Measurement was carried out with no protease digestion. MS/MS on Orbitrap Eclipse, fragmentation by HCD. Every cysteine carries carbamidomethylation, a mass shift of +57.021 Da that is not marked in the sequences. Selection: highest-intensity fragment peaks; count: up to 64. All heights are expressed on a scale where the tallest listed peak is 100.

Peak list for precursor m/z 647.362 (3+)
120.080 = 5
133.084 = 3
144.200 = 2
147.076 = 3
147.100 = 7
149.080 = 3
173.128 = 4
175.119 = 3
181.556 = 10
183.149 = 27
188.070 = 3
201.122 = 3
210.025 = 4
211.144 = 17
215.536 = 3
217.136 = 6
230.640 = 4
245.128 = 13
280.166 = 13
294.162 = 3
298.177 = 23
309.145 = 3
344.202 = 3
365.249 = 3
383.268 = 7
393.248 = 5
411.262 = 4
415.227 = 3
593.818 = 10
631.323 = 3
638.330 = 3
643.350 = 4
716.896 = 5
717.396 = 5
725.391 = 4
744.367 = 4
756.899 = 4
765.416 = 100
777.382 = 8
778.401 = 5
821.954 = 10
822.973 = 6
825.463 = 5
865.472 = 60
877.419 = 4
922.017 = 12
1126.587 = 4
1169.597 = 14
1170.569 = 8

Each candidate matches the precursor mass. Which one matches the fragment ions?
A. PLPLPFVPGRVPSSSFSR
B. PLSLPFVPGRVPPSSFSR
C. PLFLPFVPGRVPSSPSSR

Which one? B, PLSLPFVPGRVPPSSFSR. b and y ions matched in the spectrum: 4 for A, 12 for B and 5 for C.

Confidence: high, 99%
Explained peaks: 120.08 [imm F] | 173.13 [internal LS-CO] | 175.12 [y1] | 183.15 [a2] | 201.12 [internal LS] | 211.14 [b2] | 245.13 [y2-NH3] | 280.17 [b3-H2O] | 298.18 [b3] | 383.27 [a4] | 393.25 [b4-H2O] | 411.26 [b4] | 593.82 [y11++] | 643.35 [y12++] | 716.90 [y13++] | 717.40 [y13++ 13C] | 756.90 [y14-NH3++] | 765.42 [y14++] | 777.38 [y7] | 821.95 [y15++] | 865.47 [y16++] | 922.02 [y17++] | 1169.60 [y11-NH3]